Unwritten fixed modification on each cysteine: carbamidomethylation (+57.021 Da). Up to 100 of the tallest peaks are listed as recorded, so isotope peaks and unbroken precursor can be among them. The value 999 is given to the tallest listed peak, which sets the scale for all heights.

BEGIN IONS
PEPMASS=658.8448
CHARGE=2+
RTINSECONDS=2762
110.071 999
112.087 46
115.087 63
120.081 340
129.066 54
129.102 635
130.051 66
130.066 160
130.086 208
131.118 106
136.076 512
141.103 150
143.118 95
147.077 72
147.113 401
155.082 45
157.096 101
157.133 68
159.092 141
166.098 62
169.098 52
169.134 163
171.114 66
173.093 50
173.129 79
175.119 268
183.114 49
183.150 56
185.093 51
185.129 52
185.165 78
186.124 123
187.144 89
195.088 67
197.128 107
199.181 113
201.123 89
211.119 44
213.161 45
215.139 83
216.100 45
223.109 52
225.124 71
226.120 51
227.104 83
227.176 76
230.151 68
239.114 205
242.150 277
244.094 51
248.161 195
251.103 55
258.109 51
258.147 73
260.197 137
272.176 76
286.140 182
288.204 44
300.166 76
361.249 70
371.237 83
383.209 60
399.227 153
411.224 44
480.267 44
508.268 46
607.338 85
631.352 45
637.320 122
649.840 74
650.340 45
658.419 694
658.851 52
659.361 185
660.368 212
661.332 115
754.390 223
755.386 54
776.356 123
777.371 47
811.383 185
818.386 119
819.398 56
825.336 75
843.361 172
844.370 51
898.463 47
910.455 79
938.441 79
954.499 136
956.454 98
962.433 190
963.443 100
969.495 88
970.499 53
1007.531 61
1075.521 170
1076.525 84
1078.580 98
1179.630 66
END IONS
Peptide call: HTAEEFAGLLTK (99%)
PTMs: none | Backbone bonds with an ion: 7 of 11 | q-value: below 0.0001 | Precursor neutral mass: 1315.675 Da
Peaks accounted for: 110.07: Imm-H, 120.08: Imm-F, 129.10: y1-H2O, 130.09: y1-NH3, 147.11: y1, 211.12: a2, 230.15: y2-H2O, 239.11: b2, 248.16: y2, 361.25: y3, 649.84: p-H2O++, 650.34: p-H2O++ 13C, 658.85: p++, 843.36: b8, 844.37: b8 13C, 938.44: b9-H2O, 956.45: b9, 1007.53: y9, 1078.58: y10, 1179.63: y11
Apparently also in the isolation window: LQIWDTAGQER (2+), giving 175.12: y1, 242.15: b2, 661.33: y6, 776.36: y7, 962.43: y8, 1075.52: y9

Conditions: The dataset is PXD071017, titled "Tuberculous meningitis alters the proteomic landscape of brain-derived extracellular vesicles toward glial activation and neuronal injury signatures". In terms of species, the sample is from Oryctolagus cuniculus. Experimental condition: material: brain-derived extracellular vesicles. Protease used: trypsin. The data come from Orbitrap Exploris 240.